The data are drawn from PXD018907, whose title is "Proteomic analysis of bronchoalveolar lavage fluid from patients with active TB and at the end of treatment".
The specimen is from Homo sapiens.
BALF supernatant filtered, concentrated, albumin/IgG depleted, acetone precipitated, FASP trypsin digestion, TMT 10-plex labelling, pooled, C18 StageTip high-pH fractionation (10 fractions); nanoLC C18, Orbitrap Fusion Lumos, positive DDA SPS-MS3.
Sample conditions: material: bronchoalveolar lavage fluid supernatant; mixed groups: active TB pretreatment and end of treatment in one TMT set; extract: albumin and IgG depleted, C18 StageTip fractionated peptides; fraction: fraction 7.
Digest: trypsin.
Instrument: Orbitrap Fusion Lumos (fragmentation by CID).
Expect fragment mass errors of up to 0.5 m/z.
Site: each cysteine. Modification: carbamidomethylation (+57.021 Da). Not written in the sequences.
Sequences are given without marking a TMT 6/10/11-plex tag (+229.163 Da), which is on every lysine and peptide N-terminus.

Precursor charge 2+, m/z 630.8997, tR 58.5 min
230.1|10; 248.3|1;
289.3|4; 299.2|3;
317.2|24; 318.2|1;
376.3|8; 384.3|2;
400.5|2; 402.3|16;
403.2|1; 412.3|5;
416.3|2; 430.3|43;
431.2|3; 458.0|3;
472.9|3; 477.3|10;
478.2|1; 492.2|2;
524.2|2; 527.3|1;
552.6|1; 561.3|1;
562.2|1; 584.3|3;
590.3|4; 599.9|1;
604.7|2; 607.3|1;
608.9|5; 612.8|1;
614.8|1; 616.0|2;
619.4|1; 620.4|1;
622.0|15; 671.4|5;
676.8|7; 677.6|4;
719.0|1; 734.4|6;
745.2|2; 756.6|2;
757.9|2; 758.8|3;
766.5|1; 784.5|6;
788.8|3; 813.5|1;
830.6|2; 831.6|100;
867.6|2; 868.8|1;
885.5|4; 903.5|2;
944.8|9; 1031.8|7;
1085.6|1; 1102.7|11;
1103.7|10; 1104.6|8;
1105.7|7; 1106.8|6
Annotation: 376.3 y1 | 477.3 y2 | 590.3 y3 | 734.4 y5 | 831.6 y6 | 416.3 y6^2+ | 944.8 y7 | 472.9 y7^2+ | 317.2 b1 | 430.3 b2 | 584.3 b4 | 671.4 b5 | 784.5 b6 | 885.5 b7 | 412.3 b2-H2O | 867.6 b7-H2O | 289.3 a1 | 402.3 a2 | 622.0 p-H2O^2+ | 431.2 b2 isotope | 478.2 y2 isotope
Match: SLPGSITK
Estimated probability: 99%
Modifications: only the fixed ones | Formula: C51[13C]8H103N11[15N]2O16 | Calculated monoisotopic mass: 1259.7855 Da | Error: -0.5 ppm | Share of listed intensity explained: 68% | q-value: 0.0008 | Source protein: Complement C3 (C3, P01024) | Cleavage: one end was not made by the enzyme | Stretches of unproven order: none